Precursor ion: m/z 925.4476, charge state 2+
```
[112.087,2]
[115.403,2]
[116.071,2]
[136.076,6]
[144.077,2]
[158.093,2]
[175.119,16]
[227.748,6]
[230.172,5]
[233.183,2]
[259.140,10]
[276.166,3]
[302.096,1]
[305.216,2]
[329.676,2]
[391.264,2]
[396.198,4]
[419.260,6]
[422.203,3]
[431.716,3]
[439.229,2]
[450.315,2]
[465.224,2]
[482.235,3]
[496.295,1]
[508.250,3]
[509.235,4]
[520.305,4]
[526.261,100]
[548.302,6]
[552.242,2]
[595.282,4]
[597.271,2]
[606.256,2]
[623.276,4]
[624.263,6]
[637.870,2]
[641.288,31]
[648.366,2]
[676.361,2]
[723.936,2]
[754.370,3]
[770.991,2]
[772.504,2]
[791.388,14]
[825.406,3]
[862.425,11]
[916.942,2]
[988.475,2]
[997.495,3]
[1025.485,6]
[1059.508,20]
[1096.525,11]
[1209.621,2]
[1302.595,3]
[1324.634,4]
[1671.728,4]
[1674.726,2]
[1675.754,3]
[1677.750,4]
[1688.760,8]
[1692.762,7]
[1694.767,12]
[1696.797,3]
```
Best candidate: [+304.2071]-NEQDAYAIN[+0.9840]SYTR (99%)
Elemental formula: C73[13C]7H121N19[15N]2O29
Error: -0.4 ppm
Matched intensity: 77%
From protein: Acetyl-CoA acetyltransferase, mitochondrial (ACAT1, P24752)
Protein positions: 209-221
Species: Homo sapiens
Measured neutral mass: 1848.881 Da
Order not shown by the fragments: none
Peaks accounted for:
imm(R-NH3)	112.087
imm(Y)	136.076
y1-NH3+	158.093
y1+	175.119
y2-NH3+	259.140
y2+	276.166
tag ion	305.216
a1+	391.264
b1+	419.260
y3-NH3+	422.203
y3+	439.229
y4-H2O+	508.250
y4-NH3+	509.235
a2+	520.305
y4+	526.261
b2+	548.302
y5-H2O+	623.276
y5-NH3+	624.263
y5+	641.288
a3+	648.366
b3+	676.361
y6+	754.370
b4+	791.388
y7+	825.406
b5+	862.425
prec-NH3++	916.942
y8+	988.475
a6+	997.495
b6+	1025.485
y9+	1059.508
b7+	1096.525
b8+	1209.621
y11+	1302.595
b9+	1324.634
b12+	1675.754

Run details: Organism(s): Homo sapiens. The sample: material: cells. Digested with trypsin. MS2 fragmentation method: HCD.